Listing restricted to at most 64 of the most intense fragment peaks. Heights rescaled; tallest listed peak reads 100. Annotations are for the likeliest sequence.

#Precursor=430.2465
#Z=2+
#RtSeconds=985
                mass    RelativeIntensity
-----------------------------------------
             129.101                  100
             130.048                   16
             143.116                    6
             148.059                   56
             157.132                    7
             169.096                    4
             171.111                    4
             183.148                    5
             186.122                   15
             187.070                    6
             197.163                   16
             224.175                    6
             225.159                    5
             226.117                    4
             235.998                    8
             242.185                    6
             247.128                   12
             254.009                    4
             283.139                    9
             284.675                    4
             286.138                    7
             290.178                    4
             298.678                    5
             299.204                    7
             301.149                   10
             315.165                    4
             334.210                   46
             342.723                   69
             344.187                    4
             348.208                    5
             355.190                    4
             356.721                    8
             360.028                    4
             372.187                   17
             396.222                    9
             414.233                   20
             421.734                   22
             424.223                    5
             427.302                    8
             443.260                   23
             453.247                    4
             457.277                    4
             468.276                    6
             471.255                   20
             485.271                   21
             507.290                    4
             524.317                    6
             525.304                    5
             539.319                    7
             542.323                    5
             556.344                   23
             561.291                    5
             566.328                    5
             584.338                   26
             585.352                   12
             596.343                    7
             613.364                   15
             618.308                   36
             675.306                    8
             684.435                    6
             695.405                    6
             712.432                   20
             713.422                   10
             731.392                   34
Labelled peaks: y1 +E at 148.059 | y2 +V at 247.128 | y5 +KDA at 561.291 | y6 +G at 618.308 | y7 +L at 731.392 | b2 +KL at 242.185 | b3 +G at 299.204 | b4 +K at 427.302 | b5 +D at 542.323 | b6 +A at 613.364 | b7 +V at 712.432 | b7++ at 356.721 | y1-H2O at 130.048 | y6-NH3++ at 301.149 | b2-H2O at 224.175 | b2-NH3 at 225.159 | b5-H2O at 524.317 | b5-NH3 at 525.304 | b6-NH3 at 596.343 | b6-NH3++ at 298.678 | b7-NH3 at 695.405 | b7-NH3++ at 348.208 | a7 at 684.435 | prec-NH3++ at 421.734 | int DAV at 286.138 | int KDA at 315.165 | int GKDA at 372.187 | int LGKD at 414.233
Possible sequences:
1. KLGKDAVE: near certain, 99%
Explained intensity: 41%; Bond coverage: 7 of 7; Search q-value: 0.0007; Protein match: Dermcidin (DCD, P81605); Observed mass: 858.478 Da

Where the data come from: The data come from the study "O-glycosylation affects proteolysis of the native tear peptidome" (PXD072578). Derived from Homo sapiens. Sample conditions: material: tear fluid; extract: endogenous peptides (10 kDa filtrate). There was no protease digestion in this experiment. Instrument: Orbitrap Eclipse (fragmentation by HCD).